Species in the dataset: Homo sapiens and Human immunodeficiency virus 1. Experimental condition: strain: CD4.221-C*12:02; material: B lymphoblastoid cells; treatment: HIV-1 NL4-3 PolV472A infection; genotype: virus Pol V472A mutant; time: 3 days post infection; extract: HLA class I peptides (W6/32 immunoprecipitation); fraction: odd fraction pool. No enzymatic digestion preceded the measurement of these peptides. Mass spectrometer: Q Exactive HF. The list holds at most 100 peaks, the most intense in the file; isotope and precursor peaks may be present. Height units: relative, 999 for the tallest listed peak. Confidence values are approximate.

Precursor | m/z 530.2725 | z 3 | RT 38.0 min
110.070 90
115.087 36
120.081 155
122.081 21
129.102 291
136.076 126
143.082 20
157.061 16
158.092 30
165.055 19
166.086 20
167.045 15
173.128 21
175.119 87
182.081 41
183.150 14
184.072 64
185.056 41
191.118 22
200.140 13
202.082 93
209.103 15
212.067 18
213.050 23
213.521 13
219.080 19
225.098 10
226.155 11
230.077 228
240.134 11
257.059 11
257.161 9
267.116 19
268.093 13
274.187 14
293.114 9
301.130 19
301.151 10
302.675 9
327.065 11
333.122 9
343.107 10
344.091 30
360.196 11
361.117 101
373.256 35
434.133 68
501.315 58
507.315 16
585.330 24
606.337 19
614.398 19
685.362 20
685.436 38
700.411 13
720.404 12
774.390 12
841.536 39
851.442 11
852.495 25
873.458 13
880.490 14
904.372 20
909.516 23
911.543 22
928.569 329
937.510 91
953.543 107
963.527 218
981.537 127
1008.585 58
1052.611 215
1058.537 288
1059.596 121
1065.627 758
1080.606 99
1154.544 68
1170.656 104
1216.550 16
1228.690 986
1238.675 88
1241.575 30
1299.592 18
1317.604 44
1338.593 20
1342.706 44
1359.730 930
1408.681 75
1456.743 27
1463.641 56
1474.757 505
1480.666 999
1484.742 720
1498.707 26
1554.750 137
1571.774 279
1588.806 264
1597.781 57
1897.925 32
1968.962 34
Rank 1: NDMYHSRALQVVR, confident, 99%
Molecular formula: C67H109N23O20S; Calculated monoisotopic mass: 1587.7940 Da; Error: +1.1 ppm; Intensity explained: 48%; Backbone bonds with an ion: 12 of 12; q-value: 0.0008; Organism: Homo sapiens; Order not shown by the fragments: none
Assigned peaks:
ion	m/z
imm H	110.07
imm Y	136.08
y1-NH3+	158.09
y1+	175.12
a2+	202.08
b2-H2O+	212.07
b2-NH3+	213.05
int. HS	225.10
b2+	230.08
y2-NH3+	257.16
y2+	274.19
int. YH	301.13
a3+	333.12
b3-H2O+	343.11
b3-NH3+	344.09
b3+	361.12
y3+	373.26
y4+	501.32
y10-NH3++	606.34
y5+	614.40
y6+	685.44
y7+	841.54
b7+	904.37
y8-NH3+	911.54
y8+	928.57
y9+	1065.63
b10+	1216.55
y10+	1228.69
y11-NH3+	1342.71
y11+	1359.73
y12-H2O+	1456.74
y12+	1474.76
precursor+	1588.81